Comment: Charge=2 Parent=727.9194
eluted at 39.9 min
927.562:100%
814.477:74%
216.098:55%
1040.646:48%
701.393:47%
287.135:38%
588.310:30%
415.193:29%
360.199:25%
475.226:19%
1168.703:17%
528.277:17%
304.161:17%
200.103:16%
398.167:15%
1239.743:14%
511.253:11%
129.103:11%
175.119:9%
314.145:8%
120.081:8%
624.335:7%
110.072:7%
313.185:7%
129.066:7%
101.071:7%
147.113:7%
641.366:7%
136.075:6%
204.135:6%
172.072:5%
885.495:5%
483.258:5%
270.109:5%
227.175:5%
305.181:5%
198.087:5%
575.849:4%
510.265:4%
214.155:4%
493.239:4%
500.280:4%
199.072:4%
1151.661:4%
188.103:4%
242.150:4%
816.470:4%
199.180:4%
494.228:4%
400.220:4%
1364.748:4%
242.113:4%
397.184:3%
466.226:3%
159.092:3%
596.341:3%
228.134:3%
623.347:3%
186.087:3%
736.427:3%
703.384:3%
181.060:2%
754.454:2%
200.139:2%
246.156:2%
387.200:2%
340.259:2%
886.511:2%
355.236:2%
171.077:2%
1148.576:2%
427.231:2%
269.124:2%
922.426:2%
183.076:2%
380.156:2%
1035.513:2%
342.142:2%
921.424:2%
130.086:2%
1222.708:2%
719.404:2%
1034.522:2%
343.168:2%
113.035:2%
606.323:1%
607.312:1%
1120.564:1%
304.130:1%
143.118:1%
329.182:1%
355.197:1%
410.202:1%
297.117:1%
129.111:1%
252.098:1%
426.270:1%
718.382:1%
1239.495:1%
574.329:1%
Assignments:
- y1+, 175.119
- y2+, 246.156
- y3+, 360.199
- y4+, 475.226
- y5+, 588.310
- y6+, 701.393
- y7+, 814.477
- y8+, 927.562
- y9+, 1040.646
- y10+, 1168.703
- y11+, 1239.743
- b2+, 216.098
- b3+, 287.135
- b4+, 415.193
- b5+, 528.277
- b6+, 641.366
- y3-NH3+, 343.168
- y10-H2O++, 575.849
- y11-NH3+, 1222.708
- b2-H2O+, 198.087
- b2-NH3+, 199.072
- b3-H2O+, 269.124
- b3-NH3+, 270.109
- b4-H2O+, 397.184
- b4-NH3+, 398.167
- b5-H2O+, 510.265
- b5-NH3+, 511.253
- b6-H2O+, 623.347
- b6-NH3+, 624.335
- b7-H2O+, 736.427
- a2+, 188.103
- a4+, 387.200
- a5+, 500.280
- prec-NH3++, 719.404
- int NA, 186.087
- int II-CO, 199.180
- int AQ, 200.103
- int QI-CO, 214.155
- int II, 227.175
- int QI, 242.150
- int AQI, 313.185
- int NAQ, 314.145
- int IIL, 340.259
- int QII, 355.236
- int AQII, 426.270
- int NAQI, 427.231
- Imm-Q, 101.071
Call: TNAQIILLIDNAR [confident, 99%]
Chemical formula: C63H111N19O20; Monoisotopic mass: 1453.8253 Da; Source protein: Keratin, type I cytoskeletal 23 (KRT23, Q9C075); Residues: 139-151; Taxon: Homo sapiens

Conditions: The sample material stems from Homo sapiens. The data were collected using HCD fragmentation.